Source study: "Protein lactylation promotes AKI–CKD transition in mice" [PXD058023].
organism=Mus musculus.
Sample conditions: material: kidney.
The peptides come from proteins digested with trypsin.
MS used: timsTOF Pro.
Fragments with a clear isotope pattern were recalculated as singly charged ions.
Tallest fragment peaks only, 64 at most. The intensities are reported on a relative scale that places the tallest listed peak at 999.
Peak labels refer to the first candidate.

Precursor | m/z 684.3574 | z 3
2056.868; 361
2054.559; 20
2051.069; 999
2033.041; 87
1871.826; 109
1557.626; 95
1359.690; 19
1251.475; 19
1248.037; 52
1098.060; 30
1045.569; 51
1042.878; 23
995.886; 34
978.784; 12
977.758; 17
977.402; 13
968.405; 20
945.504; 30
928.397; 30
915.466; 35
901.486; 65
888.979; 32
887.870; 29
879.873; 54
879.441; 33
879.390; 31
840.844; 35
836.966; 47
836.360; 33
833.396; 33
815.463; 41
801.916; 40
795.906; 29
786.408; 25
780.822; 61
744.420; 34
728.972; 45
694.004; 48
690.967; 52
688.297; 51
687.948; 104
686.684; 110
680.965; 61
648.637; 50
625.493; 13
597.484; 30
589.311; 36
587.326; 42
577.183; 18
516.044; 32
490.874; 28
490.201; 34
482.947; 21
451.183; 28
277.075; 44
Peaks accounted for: 589.311 (y5+), 1045.569 (y8+), 587.326 (y9++), 1359.690 (y11+), 451.183 (b4+), 879.441 (b15-H2O++)
Best candidate: YSEALKDAQEK(+86.04)LELAEK 0.30; YSEALKDAQEKLELAEK(+86.04) 0.05
Measured neutral mass: 2050.050 Da